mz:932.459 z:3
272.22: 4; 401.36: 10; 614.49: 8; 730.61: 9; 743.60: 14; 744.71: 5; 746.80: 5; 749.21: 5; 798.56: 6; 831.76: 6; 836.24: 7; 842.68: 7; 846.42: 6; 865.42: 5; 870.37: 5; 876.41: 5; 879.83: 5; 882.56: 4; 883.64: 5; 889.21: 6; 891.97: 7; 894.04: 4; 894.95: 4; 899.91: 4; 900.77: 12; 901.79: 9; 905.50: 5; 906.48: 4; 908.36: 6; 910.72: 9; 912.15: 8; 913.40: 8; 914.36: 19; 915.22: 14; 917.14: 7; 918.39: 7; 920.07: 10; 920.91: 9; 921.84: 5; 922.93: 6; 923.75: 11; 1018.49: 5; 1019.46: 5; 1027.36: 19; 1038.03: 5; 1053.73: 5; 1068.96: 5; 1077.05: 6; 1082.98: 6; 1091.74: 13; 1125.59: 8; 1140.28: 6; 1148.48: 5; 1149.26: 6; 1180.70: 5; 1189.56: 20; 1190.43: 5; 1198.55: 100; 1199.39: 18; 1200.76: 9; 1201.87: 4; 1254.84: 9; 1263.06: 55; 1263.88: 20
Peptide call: EIEAEESIKPAEVAVDDQVENVEPR, fairly high
Theoretical neutral mass: 2794.3509 Da
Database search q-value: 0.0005
Neutral mass: 2794.355 Da
Fragment assignments:
- 401.36: y(3)
- 614.49: y(5)
- 743.60: y(6)
- 744.71: y(6) M+1
- 749.21: b(14)++
- 798.56: b(15)++
- 842.68: y(7)
- 883.64: b(8)-H2O
- 1027.36: b(19)++
- 1091.74: b(20)++
- 1198.55: b(22)++
- 1200.76: y(10)
- 1201.87: y(10) M+1
- 1263.06: b(23)++

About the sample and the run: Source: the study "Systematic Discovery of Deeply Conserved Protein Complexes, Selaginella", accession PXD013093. The sample was obtained from Selaginella moellendorffii. Sample conditions: run type: fraction series; material: green tissue; extract: native protein extract, size exclusion chromatography; fraction: SEC fraction 05. Proteins were proteolysed with trypsin. Instrument for these spectra: Orbitrap Fusion Lumos. Fragment masses are of low resolution, good to about 0.5 m/z.